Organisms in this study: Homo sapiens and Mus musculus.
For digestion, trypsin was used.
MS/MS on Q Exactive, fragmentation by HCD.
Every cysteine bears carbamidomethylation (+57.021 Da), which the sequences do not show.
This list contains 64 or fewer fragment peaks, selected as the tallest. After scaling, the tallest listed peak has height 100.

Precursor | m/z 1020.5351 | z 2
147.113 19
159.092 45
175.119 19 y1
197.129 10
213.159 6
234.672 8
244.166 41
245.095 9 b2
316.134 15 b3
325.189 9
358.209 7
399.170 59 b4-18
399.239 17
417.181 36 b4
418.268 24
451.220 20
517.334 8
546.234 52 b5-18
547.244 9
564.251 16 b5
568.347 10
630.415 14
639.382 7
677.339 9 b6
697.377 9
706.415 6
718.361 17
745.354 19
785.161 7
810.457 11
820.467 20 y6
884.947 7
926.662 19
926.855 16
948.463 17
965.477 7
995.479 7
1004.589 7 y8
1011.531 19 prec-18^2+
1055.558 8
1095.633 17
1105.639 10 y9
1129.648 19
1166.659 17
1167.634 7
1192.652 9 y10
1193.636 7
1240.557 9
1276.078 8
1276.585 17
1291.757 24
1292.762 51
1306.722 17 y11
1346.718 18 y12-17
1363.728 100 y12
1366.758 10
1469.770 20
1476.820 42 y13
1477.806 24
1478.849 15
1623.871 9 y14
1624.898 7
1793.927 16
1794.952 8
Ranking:
#1 [+42.0106]-MAATFIGNSTAIQELFKR (0.90)
Elemental formula: C91H146N24O27S
Calculated monoisotopic mass: 2039.0510 Da
Matched intensity: 41%
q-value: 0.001
Source protein: Tubulin beta-4A chain (TUBB4A, P04350)
Position in protein: 363-380
Organism: Homo sapiens